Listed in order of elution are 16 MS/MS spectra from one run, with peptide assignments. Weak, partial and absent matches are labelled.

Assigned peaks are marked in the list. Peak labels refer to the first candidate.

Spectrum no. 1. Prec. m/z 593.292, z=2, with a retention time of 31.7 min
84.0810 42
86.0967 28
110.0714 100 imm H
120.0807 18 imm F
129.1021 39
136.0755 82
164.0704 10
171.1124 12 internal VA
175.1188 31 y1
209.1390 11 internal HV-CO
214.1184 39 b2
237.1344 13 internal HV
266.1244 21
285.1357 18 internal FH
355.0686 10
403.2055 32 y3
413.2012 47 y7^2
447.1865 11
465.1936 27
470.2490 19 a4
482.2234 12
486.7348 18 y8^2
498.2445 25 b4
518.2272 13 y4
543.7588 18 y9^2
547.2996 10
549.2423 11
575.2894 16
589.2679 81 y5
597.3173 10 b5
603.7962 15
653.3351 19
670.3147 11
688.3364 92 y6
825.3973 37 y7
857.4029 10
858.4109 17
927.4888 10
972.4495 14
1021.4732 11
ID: VNFHVADNNR [99%]
Formula: C50H76N18O16; Precursor neutral mass: 1184.569 Da; Peptide ends: one end was not made by the enzyme

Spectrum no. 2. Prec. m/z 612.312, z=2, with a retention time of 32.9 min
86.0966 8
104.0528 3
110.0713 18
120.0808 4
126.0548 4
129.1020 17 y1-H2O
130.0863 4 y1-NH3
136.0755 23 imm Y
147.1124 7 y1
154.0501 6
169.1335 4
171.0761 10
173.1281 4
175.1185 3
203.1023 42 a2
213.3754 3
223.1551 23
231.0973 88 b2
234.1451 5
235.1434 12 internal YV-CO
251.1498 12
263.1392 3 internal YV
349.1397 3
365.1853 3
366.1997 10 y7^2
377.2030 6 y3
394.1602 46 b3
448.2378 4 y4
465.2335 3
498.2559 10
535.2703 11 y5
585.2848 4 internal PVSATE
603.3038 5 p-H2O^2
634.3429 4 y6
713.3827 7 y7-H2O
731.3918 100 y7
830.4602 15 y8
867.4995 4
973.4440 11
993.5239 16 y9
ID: SE[Methyl]YVPVSATEK [90%]
Formula: C54H86N12O20; Precursor neutral mass: 1222.609 Da

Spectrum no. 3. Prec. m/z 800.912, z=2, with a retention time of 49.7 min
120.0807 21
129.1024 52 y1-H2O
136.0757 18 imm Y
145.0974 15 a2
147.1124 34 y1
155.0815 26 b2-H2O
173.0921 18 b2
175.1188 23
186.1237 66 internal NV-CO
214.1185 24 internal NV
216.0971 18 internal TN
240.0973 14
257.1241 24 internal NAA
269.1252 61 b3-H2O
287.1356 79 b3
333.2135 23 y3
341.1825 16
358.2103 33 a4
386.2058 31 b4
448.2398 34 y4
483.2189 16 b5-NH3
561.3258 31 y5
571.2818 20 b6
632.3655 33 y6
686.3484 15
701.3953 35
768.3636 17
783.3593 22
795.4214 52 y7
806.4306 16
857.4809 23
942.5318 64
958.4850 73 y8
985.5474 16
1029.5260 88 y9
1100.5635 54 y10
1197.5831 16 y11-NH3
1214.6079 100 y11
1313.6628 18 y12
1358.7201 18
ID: ATNVNAAYYALDSVK at M+1 [99%]
Formula: C71H110N18O24; Precursor neutral mass: 1599.809 Da (M+1 peak)

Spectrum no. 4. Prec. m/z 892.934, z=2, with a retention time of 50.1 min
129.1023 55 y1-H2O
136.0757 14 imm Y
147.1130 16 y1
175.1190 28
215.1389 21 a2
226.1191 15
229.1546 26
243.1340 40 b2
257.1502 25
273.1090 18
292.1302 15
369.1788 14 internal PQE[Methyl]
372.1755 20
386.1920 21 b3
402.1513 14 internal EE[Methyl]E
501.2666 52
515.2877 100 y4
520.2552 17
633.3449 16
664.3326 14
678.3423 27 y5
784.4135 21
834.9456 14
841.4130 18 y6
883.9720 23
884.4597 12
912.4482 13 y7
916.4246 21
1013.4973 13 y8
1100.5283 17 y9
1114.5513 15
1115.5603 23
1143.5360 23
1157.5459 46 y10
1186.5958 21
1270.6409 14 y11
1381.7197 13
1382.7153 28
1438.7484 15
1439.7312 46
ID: IEE[Methyl]ELGSTAYYPQE[Methyl]K [45%] / IEEE[Methyl]LGSTAYYPQE[Methyl]K [30%] / IE[Methyl]EELGSTAYYPQE[Methyl]K [15%]
Precursor neutral mass: 1783.853 Da

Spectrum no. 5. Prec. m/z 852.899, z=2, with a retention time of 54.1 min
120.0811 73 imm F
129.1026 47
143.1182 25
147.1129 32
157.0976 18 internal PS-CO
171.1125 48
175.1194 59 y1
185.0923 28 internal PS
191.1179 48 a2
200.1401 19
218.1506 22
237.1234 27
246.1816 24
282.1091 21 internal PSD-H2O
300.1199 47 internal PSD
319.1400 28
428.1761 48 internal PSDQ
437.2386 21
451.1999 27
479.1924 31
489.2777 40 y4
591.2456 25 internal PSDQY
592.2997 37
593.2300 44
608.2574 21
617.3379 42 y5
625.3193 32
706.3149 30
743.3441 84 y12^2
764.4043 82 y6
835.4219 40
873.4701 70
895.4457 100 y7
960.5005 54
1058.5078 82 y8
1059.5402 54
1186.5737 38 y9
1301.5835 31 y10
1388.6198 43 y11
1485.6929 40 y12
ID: AFPSDQYMFQSQVR at M+1 [99%]
Formula: C76H110N20O23S; Precursor neutral mass: 1703.783 Da (M+1 peak)

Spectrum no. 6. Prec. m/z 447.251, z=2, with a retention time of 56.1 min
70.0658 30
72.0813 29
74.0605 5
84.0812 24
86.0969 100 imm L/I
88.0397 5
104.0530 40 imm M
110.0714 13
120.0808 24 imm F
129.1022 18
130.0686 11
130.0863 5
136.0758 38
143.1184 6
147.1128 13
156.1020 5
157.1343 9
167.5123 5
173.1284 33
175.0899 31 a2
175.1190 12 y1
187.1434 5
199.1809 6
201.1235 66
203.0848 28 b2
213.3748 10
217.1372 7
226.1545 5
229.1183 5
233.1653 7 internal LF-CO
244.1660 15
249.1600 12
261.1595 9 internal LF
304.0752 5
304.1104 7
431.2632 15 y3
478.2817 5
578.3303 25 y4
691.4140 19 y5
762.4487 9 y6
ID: MALFLE[Methyl]R [90%]
Formula: C41H68N10O10S; Precursor neutral mass: 892.487 Da

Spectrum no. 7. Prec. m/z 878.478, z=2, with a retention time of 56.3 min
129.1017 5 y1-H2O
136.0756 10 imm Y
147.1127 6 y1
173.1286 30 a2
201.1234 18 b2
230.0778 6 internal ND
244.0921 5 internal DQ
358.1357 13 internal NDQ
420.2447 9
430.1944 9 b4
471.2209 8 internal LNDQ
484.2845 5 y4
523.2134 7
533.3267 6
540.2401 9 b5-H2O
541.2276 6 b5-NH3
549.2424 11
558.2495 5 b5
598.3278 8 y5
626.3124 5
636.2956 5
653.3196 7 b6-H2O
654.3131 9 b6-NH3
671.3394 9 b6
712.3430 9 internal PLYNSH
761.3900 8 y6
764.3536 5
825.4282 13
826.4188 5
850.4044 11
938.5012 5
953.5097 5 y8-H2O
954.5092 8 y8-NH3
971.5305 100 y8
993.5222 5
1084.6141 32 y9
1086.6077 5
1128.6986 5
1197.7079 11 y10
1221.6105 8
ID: SLNDQLLPLYNSHLK at M+1 [99%]
Formula: C79H127N21O24; Precursor neutral mass: 1754.941 Da (M+1 peak)

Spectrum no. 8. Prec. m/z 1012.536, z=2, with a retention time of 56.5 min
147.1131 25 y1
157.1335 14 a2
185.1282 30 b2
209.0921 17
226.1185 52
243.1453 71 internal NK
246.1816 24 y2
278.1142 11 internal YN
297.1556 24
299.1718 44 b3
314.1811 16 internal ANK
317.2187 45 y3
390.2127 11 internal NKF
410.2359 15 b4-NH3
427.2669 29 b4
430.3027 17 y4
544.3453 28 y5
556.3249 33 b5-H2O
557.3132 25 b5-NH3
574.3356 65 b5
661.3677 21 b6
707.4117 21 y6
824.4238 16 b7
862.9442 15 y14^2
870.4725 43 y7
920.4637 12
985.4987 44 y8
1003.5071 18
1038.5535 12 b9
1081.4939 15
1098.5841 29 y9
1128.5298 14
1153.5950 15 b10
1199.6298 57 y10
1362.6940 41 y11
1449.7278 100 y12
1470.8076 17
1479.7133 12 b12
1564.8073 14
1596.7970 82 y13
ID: IANKFSYTLDYYNIAVK at M+1 [99%]
Formula: C96H143N21O27; Precursor neutral mass: 2023.057 Da (M+1 peak)

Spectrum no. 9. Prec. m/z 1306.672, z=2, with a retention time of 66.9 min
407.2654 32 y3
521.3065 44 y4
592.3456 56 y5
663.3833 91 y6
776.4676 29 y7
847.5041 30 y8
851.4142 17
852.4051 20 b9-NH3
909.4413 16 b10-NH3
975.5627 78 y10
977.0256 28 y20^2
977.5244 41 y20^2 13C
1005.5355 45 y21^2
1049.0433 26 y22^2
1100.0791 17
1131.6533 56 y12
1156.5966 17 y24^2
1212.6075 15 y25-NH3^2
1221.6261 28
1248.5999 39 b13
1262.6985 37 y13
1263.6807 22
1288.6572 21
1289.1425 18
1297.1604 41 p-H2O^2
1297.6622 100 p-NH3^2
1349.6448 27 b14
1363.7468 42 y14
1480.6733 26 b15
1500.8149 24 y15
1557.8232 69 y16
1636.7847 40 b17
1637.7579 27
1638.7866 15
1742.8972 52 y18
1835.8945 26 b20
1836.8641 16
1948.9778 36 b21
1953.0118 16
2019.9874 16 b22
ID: GIENTSGPLGQGHTMGVGAAIAANFLK at M+1 [99%]
Formula: C113H183N33O36S; Precursor neutral mass: 2611.329 Da (M+1 peak)

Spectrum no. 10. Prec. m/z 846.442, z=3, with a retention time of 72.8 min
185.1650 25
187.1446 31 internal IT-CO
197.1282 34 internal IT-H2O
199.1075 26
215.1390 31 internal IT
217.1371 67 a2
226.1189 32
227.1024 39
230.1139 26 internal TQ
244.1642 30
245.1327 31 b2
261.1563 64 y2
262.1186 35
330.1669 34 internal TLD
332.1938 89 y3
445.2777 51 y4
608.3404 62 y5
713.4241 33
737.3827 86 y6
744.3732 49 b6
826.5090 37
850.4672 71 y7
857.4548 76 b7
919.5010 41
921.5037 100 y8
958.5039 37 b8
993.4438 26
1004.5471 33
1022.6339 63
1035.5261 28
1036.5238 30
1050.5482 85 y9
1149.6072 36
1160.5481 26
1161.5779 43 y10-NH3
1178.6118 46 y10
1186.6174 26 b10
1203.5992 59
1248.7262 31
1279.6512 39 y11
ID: MLDKQQITLDATQEAIEYLANK at M+1 [99%]
Formula: C110H182N28O38S; Precursor neutral mass: 2536.304 Da (M+1 peak)

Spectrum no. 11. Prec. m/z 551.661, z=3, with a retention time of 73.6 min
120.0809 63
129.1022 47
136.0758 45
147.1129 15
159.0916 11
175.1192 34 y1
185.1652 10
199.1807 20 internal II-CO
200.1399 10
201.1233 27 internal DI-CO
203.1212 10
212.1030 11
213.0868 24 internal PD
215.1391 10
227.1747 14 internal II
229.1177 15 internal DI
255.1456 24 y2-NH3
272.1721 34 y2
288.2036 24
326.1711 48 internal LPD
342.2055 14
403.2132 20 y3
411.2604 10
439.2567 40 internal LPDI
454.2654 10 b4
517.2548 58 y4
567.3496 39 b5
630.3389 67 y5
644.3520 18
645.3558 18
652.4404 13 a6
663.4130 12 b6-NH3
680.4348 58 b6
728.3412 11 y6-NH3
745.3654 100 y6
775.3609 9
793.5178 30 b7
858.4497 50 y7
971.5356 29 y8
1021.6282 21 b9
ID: KLPDIILLDLNMPR at M+2 [99%]
Formula: C75H131N19O20S; Precursor neutral mass: 1651.961 Da (M+2 peak)

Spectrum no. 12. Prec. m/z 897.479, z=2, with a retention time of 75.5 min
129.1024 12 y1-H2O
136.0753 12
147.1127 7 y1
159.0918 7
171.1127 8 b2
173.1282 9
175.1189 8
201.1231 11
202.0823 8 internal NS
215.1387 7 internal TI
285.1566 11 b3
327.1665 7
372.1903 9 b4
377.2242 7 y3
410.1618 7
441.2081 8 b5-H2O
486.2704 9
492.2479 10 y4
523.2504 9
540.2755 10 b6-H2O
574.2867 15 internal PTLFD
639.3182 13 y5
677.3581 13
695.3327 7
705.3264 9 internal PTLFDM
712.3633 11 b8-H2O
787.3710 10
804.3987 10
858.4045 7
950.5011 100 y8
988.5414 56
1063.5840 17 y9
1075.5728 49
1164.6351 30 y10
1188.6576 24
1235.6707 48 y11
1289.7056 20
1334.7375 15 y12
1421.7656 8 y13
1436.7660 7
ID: LGNSSVATIPTLFDMVK at M+1 [99%]
Formula: C80H133N19O25S; Precursor neutral mass: 1792.943 Da (M+1 peak)

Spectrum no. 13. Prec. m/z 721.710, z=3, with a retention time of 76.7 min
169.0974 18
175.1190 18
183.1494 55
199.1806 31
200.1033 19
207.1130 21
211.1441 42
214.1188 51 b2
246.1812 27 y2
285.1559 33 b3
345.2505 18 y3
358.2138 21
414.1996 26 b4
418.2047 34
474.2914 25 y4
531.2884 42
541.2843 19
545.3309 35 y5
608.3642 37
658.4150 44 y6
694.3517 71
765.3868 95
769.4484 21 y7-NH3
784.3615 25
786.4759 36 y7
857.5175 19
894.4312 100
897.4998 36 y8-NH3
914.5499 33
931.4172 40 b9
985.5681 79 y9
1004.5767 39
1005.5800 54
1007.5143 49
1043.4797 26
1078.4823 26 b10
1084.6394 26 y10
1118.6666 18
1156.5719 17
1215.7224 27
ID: VNAEPTDGFFVAQQLAEVVK at M+1 [99%]
Formula: C98H152N24O31; Precursor neutral mass: 2162.108 Da (M+1 peak)

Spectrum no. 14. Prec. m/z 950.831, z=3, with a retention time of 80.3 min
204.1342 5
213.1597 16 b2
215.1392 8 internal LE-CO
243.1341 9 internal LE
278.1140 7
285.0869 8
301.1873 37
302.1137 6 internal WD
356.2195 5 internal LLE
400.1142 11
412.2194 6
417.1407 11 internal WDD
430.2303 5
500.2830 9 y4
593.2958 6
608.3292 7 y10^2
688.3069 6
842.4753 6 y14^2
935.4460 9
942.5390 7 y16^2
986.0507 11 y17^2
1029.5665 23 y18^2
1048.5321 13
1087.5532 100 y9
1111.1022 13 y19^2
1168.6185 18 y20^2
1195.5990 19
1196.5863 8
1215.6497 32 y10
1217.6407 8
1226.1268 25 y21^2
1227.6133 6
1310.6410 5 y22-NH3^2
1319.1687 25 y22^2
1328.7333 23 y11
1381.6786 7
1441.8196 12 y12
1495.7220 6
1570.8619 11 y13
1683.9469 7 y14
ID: LVWDDYSSSLLEIIKPAYQQPIDR at M+1 [99%]
Formula: C131H201N31O40; Precursor neutral mass: 2849.471 Da (M+1 peak)

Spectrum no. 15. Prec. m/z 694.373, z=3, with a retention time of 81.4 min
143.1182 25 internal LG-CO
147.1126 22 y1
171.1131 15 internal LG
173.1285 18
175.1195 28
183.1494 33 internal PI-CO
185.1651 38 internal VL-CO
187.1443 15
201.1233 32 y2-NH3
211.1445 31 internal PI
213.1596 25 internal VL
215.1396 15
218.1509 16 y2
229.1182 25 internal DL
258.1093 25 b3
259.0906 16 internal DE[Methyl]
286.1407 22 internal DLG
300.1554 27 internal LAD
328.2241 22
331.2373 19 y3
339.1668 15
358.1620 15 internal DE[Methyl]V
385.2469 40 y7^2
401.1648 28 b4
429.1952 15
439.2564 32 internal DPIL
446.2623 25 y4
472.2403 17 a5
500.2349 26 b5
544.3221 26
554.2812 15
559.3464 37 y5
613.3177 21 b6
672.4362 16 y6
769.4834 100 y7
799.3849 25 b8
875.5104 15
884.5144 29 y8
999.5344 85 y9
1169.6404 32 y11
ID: AADE[Methyl]VLADLGIDDPILDIAK [90%]
Formula: C92H153N21O33; Precursor neutral mass: 2080.097 Da

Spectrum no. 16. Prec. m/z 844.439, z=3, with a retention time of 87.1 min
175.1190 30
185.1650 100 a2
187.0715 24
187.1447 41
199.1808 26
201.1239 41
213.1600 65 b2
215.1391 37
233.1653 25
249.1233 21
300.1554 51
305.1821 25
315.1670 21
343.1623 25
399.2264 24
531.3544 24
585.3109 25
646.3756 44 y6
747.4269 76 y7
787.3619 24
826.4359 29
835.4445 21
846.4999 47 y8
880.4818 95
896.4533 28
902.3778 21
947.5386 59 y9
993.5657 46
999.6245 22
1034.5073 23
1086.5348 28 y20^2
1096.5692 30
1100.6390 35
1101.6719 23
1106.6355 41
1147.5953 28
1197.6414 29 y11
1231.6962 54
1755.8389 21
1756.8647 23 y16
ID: LVFTSVKPMN[Deamidated]DTSYTVTGDLTIK [55%] / LVFTSVKPMNDTSYTVTGDLTIK at M+1 [20%]
Precursor neutral mass: 2530.295 Da

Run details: The biological material was derived from Maribacter sp. MAR_2009_72. The sample: strain: MAR_2009_72 (DSM 29384); material: cells; medium: HaHa_100V with 0.3 g/L casamino acids; treatment: galactose; dose: 2 g/L; time: harvest at OD600 0.25. The protein sample was treated with trypsin for digestion. Fragmentation by HCD; spectra measured on Q Exactive HF.